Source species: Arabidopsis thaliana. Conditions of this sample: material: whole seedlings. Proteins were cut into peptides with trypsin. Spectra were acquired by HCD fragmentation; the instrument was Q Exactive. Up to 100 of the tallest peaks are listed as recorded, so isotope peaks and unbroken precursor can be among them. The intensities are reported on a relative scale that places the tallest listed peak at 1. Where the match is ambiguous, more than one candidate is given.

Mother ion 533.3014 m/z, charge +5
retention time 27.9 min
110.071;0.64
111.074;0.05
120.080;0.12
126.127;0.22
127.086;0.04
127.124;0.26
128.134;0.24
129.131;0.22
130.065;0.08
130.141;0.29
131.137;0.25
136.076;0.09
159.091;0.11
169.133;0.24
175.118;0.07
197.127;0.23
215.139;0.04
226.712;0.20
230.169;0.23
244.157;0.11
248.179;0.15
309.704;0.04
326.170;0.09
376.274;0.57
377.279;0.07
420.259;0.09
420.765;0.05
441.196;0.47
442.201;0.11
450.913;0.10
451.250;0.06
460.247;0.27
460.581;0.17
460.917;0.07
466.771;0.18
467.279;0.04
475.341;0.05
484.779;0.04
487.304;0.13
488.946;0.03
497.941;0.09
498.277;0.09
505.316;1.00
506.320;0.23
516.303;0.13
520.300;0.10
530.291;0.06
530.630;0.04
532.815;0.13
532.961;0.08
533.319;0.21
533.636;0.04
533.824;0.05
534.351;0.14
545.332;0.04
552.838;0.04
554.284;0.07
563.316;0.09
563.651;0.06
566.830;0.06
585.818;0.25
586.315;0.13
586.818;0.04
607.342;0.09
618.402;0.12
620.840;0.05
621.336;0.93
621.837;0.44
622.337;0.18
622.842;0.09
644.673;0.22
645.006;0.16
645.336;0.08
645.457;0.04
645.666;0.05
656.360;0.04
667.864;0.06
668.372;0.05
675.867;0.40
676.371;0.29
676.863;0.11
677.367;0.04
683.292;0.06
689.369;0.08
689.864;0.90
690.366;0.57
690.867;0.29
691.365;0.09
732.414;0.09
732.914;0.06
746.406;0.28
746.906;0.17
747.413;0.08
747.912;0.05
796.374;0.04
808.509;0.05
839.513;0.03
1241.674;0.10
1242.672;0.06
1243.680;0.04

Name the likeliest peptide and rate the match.
(tmt)-HK(tmt)DEAMAHIPVEDLIEK(tmt)
Match probability: 99%

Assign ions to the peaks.
y2 = 505.32 | b7++ = 621.34 | b8++ = 689.86 | immonium H = 110.07 | b8++ iso1 = 690.37 | y1 = 376.27 | PVED internal = 441.20 | b7++ iso1 = 621.84 | reporter = 130.14 | b8++ iso2 = 690.87 | b9++ = 746.41 | b8+++ = 460.25 | reporter = 127.12 | b6++ = 585.82 | reporter = 131.14 | reporter = 128.13 | PV-CO internal = 169.13 | cleaved tag = 230.17 | y2 iso1 = 506.32 | PV internal = 197.13 | reporter = 126.13 | reporter = 129.13 | b13+++ = 644.67 | b7++ iso2 = 622.34 | b8+++ iso1 = 460.58 | b9++ iso1 = 746.91 | b13+++ iso1 = 645.01 | y2-H2O = 487.30 | b6++ iso1 = 586.32 | y3 = 618.40 | y2-H2O++ = 244.16 | PVED internal iso1 = 442.20 | b7 = 1241.67 | b5++ = 520.30 | b9+++ = 497.94 | PVE internal = 326.17 | b7++ iso3 = 622.84 | b3++ = 420.26 | b8++ iso3 = 691.37 | b11+++ = 563.32 | b9+++ iso1 = 498.28 | b13+++ iso2 = 645.34 | b9++ iso2 = 747.41 | PVEDL internal = 554.28 | b8+++ iso2 = 460.92 | y1 iso1 = 377.28 | b10+++ = 530.29 | b7 iso1 = 1242.67 | b11+++ iso1 = 563.65 | b13+++ iso3 = 645.67 | b3++ iso1 = 420.77 | immonium H iso1 = 111.07 | b9++ iso3 = 747.91 | b6++ iso2 = 586.82 | y3++ = 309.70 | b4++ = 484.78 | b7 iso2 = 1243.68 | b10+++ iso1 = 530.63 | b3 = 839.51